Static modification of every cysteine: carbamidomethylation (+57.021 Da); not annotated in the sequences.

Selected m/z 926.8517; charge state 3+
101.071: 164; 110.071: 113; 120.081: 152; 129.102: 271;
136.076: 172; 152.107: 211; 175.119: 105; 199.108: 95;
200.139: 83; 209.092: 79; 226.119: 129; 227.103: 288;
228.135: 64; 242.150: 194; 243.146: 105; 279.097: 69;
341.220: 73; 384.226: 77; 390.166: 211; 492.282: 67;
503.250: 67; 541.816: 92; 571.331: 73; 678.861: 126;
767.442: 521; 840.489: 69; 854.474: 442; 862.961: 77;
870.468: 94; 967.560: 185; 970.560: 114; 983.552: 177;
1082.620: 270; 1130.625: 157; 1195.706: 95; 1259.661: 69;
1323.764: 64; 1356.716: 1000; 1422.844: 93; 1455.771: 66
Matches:
- NKPATLSTGLVIQVPEYLSPGEK[Crotonyl]IR - secure, 99%
PTMs: crotonylation on K23 | Molecular formula: C126H208N32O38 | Monoisotopic mass: 2777.5327 Da | Error: +0.2 ppm | Intensity explained: 83% | Cleavages seen: 13 of 24 | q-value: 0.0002 | Protein match: Elongation factor P-like protein (yeiP, P0A6P0) | Residues the ladder does not order: N1-K2, P3-G9, P20-I24
Annotated peaks:
101.071: 164 imm(Q); 110.071: 113 unknown; 120.081: 152 unknown; 129.102: 271 unknown;
136.076: 172 imm(Y); 152.107: 211 unknown; 175.119: 105 y1; 199.108: 95 PE-CO internal;
200.139: 83 QV-CO internal; 209.092: 79 PE-H2O internal; 226.119: 129 b2-NH3; 227.103: 288 PE internal;
228.135: 64 QV internal; 242.150: 194 IQ internal; 243.146: 105 b2; 279.097: 69 unknown;
341.220: 73 VIQ internal; 384.226: 77 y6(2+); 390.166: 211 PEY internal; 492.282: 67 b10(2+);
503.250: 67 PEYL internal; 541.816: 92 b11(2+); 571.331: 73 unknown; 678.861: 126 y11(2+);
767.442: 521 y6; 840.489: 69 unknown; 854.474: 442 y7; 862.961: 77 unknown;
870.468: 94 b9; 967.560: 185 y8; 970.560: 114 unknown; 983.552: 177 b10;
1082.620: 270 b11; 1130.625: 157 y9; 1195.706: 95 b12; 1259.661: 69 y10;
1323.764: 64 b13; 1356.716: 1000 y11; 1422.844: 93 b14; 1455.771: 66 y12

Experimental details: The sample analysed here came from Escherichia coli. Experimental condition: material: whole-cell protein; genotype: wild type; extract: crotonyl-lysine peptide enrichment. The digesting enzyme was trypsin. Fragmentation by HCD; spectra measured on Q Exactive.